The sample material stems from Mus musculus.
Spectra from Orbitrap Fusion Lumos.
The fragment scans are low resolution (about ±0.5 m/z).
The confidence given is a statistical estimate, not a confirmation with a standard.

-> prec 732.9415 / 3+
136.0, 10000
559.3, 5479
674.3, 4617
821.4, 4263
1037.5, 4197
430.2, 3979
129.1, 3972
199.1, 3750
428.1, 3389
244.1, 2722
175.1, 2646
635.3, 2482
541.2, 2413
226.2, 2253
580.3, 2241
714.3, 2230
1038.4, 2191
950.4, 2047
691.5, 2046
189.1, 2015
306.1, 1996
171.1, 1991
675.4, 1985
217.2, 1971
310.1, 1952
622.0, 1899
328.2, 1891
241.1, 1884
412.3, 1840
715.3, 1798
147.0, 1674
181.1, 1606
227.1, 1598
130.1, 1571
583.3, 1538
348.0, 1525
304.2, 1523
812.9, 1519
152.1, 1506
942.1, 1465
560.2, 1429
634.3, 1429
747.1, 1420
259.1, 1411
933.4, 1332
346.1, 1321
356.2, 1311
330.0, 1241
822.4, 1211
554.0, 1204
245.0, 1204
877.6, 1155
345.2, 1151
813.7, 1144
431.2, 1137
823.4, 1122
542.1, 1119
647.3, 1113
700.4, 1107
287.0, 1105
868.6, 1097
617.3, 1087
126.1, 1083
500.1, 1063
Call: ESEENETDKSEFDEGS(ph)ER
Reliability: 0.99
Mods: phosphorylation on S16
Calculated monoisotopic mass: 2195.8016 Da
Matched intensity: 40%
Protein: 17S U2 SnRNP complex component HTATSF1 (Htatsf1, Q8BGC0)
Position in protein: 589-606
Organism: Mus musculus
Precursor neutral mass: 2195.803 Da
Annotated peaks:
mz,ion
559.3,y5-H3PO4
674.3,y6-H3PO4
821.4,y7-H3PO4
1037.5,y9-H3PO4
430.2,y4-H3PO4
199.1,b2-H2O
175.1,y1
1038.4,y9-H3PO4+i
950.4,y8-H3PO4
691.5,y12-H3PO4^2
189.1,a2
675.4,y6-H3PO4+i
217.2,b2
328.2,b3-H2O
583.3,y10-H3PO4^2
304.2,y2
812.9,y14-H3PO4^2
560.2,y5-H3PO4+i
346.1,b3
822.4,y7-H3PO4+i
431.2,y4-H3PO4+i